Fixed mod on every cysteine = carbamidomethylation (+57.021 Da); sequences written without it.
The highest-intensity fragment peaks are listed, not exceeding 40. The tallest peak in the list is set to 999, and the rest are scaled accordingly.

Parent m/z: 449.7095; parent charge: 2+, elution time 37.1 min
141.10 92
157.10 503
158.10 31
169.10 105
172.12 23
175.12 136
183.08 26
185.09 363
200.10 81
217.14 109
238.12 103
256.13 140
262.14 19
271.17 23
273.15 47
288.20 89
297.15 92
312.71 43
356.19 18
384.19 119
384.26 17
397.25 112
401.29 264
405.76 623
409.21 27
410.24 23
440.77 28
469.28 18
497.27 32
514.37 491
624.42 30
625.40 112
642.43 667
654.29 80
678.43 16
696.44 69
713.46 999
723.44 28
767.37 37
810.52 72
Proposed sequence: MINMFDK
How sure: low, 60%
Assigned peaks:
217.14,a2
262.14,y2
384.19,y6^2
409.21,y3
654.29,y5
767.37,y6

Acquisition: Sample organism: Homo sapiens. Recorded for this sample: material: colon biopsy tissue; clinical group: severe ulcerative colitis; treatment: none (no infliximab history). The protein sample was treated with trypsin for digestion. Mass spectrometer: Orbitrap Exploris 480. Fragmentation method: HCD.